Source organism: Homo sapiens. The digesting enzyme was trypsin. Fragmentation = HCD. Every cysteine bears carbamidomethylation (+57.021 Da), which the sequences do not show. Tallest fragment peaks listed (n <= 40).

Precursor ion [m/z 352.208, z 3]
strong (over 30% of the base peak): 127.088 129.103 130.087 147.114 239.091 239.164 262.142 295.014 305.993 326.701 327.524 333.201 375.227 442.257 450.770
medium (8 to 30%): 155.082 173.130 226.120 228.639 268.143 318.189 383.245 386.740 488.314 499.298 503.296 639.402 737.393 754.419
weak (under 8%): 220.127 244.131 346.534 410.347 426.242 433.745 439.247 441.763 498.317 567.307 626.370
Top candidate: GPQRQILDK
ID confidence: almost certain
Elemental formula: C45H79N15O14
Explained intensity: 53%
Backbone bonds with an ion: 8 of 8
Organism: Homo sapiens
Residues the ladder does not order: none
What each peak is: 127.088 a2, 129.103 y1-H2O, 130.087 y1-NH3, 147.114 y1, 155.082 b2, 220.127 b4++, 226.120 int. PQ, 244.131 y2-H2O, 262.142 y2, 333.201 y8+++, 346.534 p-NH3+++, 375.227 y3, 386.740 y6++, 439.247 b4, 441.763 y7-H2O++, 442.257 y7-NH3++, 450.770 y7++, 488.314 y4, 499.298 y8++, 567.307 b5